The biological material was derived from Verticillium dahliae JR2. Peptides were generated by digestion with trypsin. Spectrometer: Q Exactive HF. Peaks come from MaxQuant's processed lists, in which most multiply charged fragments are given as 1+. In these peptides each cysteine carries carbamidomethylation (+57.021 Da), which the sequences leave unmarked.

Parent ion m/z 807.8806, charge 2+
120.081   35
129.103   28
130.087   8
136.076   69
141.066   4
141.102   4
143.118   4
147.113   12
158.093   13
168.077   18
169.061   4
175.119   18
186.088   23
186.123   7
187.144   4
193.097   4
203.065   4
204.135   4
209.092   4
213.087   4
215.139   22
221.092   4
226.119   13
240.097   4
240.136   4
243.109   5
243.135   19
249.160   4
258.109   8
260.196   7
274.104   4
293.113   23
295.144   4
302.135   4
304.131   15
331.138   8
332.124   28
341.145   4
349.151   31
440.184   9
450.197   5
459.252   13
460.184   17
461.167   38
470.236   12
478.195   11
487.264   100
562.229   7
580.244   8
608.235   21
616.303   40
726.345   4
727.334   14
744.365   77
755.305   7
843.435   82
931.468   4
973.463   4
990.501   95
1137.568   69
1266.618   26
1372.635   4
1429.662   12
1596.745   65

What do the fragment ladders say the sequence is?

Precursor neutral mass is 1613.747 Da (m/z 807.8806, charge state 2+).

The y-ion series, read from the C-terminus, with a start of 19.018 (water plus a proton):
y1 175.119: +156.101 = R
y(n) 487.264: +312.145 = a stretch of undetermined residues
y(n) 616.303: +129.039 = E
y(n) 744.365: +128.062 = Q
y(n) 843.435: +99.070 = V
y(n) 990.501: +147.066 = F
y(n) 1137.568: +147.067 = F
y(n) 1266.618: +129.050 = E
y(n) 1429.662: +163.044 = Y
Last y ion to whole peptide (MH+): 185.09 = possibly A + N, or G + Q (order not shown)

b series, N-terminal residue first, counted from a proton (1.007):
b2 186.088: +185.081 = possibly A + N, or G + Q (order not shown)
b3 349.151: +163.063 = Y
b4 478.195: +129.044 = E

From these steps alone: [185.081]YEFFVQE[312.145]R.

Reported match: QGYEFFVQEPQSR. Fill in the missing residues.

QG accounts for the 185.081 gap (calc. 185.080).
PQS accounts for the 312.145 gap (calc. 312.143).
The whole peptide comes to 1613.747 Da, against 1613.747 measured.

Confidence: 99%
Interpreted peaks: 175.12 [y1], 487.26 [y4], 616.30 [y5], 744.37 [y6], 843.44 [y7], 990.50 [y8], 1137.57 [y9], 1266.62 [y10], 1429.66 [y11], 186.09 [b2], 349.15 [b3], 478.20 [b4], 470.24 [y4-NH3], 726.35 [y6-H2O], 727.33 [y6-NH3], 973.46 [y8-NH3], 168.08 [b2-H2O], 169.06 [b2-NH3], 331.14 [b3-H2O], 332.12 [b3-NH3], 460.18 [b4-H2O], 461.17 [b4-NH3], 608.24 [b5-NH3], 755.31 [b6-NH3], 158.09 [a2], 450.20 [a4], 193.10 [GY-CO internal], 221.09 [GY internal], 226.12 [PQ internal], 240.10 [QE-H2O internal], 258.11 [QE internal], 293.11 [YE internal], 295.14 [FF internal], 440.18 [YEF internal], 120.08 [imm(F)], 136.08 [imm(Y)]